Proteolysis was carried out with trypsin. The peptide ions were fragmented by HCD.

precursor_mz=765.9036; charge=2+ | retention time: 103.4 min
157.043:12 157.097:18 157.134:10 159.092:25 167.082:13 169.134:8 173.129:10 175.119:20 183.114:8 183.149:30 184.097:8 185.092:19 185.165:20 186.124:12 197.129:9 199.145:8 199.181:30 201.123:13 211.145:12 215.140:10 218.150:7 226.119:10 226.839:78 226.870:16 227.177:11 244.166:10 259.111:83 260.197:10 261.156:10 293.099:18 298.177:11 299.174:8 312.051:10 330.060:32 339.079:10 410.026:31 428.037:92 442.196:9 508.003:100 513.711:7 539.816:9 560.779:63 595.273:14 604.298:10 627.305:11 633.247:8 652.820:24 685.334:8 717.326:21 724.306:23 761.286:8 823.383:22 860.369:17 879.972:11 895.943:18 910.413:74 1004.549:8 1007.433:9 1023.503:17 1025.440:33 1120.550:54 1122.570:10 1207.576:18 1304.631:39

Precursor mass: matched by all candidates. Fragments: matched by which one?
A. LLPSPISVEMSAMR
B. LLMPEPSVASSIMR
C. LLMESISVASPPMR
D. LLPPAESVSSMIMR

Answer: A

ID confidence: very high, 99%
Fragment assignments: y8 at 910.413; y10²⁺ at 560.779; y10 at 1120.550; y12 at 1304.631; a2 at 199.181; y12²⁺ at 652.820; y6 at 724.306; y7 at 823.383; y1 at 175.119; y11 at 1207.576; y9 at 1023.503; y5 at 595.273; b2 at 227.177; internal LPS at 298.177; y11²⁺ at 604.298